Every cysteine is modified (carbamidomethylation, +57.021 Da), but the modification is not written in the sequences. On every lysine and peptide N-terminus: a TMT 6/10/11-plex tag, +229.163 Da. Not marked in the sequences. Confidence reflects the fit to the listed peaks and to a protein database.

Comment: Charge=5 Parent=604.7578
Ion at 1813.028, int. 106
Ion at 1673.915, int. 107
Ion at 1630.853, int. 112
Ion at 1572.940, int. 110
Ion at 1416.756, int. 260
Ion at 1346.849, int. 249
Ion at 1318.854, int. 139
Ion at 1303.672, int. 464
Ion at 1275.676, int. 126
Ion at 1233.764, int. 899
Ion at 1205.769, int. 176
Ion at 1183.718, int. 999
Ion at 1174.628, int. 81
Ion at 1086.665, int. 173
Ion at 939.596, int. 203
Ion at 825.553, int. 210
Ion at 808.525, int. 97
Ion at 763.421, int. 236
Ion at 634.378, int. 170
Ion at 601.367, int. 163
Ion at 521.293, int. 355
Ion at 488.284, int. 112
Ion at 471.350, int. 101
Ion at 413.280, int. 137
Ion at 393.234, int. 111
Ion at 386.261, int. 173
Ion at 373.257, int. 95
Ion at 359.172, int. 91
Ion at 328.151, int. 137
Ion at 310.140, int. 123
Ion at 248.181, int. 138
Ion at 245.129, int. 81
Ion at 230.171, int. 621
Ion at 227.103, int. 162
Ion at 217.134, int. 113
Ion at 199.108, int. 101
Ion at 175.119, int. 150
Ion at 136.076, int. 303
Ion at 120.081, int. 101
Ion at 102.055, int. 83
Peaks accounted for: y1 +R 175.119, y5 825.553, y5++ 413.280, y6 +N 939.596, y7 +F 1086.665, y8 +P 1183.718, y12 1673.915, b1 +Y 393.234, b2 +Q 521.293, b3 +L 634.378, b4 +E 763.421, b6 +IK 1233.764, b7 +I 1346.849, b9 +PE 1572.940, y5-NH3 808.525, a6 1205.769, a7 1318.854, internal PE-CO 199.108, internal PF-CO 217.134, internal PE 227.103, internal PF 245.129, internal PET-H2O 310.140, internal PET 328.151, internal PFN 359.172, internal IK 471.350, Imm-E 102.055, Imm-F 120.081, Imm-Y 136.076, whole tag 230.171
Ranked matches:
- YQLEIKIPETYPFNPPKVR, 0.99
Calculated monoisotopic mass: 3018.7515 Da
Error: +0.4 ppm
Intensity explained: 78%
Bonds covered: 12 of 18
Protein: Ubiquitin-conjugating enzyme E2 K (UBE2K, P61086)

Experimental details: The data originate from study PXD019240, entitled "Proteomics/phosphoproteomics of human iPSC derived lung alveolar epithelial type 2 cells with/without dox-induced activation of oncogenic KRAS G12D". The sample is from Homo sapiens. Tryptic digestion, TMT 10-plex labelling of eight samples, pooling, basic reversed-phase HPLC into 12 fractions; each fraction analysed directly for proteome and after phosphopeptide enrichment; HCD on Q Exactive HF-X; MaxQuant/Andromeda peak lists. Sample details: strain: iPSC line with NKX2-1 GFP and SFTPC tdTomato reporters; material: iPSC-derived alveolar epithelial type 2 cells; genotype: doxycycline-inducible KRAS G12D in AAVS1; extract: whole proteome; tmt mix: doxycycline vs vehicle. Proteins were proteolysed with trypsin. Instrument of acquisition: Q Exactive HF-X. Charge deconvolution was applied to those fragments whose charge was readable.